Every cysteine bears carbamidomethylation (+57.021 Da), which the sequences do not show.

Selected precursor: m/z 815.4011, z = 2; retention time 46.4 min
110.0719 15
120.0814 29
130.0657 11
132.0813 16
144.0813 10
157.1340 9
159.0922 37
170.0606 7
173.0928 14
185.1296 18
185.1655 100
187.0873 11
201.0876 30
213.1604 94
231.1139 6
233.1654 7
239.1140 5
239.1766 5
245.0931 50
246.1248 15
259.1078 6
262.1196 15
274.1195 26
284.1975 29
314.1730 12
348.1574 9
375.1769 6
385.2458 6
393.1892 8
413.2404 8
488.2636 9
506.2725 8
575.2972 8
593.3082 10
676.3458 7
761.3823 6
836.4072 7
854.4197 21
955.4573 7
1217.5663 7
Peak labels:
- 110.0719: imm H
- 120.0814: imm F
- 157.1340: int(LA-28)
- 159.0922: imm W
- 173.0928: int(AE-28)
- 185.1296: int(LA)
- 185.1655: a2
- 201.0876: int(AE)
- 213.1604: b2
- 239.1140: int(HT)
- 246.1248: int(SW-28)
- 262.1196: y2
- 274.1195: int(SW)
- 284.1975: b3
- 314.1730: int(LAE)
- 348.1574: int(AEF)
- 385.2458: a4
- 393.1892: int(TPGH)
- 413.2404: b4
- 506.2725: int(PGHTL)
- 593.3082: int(PGHTLS)
- 836.4072: y8-18
- 854.4197: y8
- 955.4573: y9
- 1217.5663: y11
Interpretation: VLAEFDTPGHTLSWG (high)
Modified residues: none
Molecular formula: C75H108N18O23
Calculated monoisotopic mass: 1628.7835 Da
Matched intensity: 76%
Backbone bonds with an ion: 6 of 14
Taxon: Homo sapiens

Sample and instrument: Source organism: Homo sapiens. Fragmented using HCD.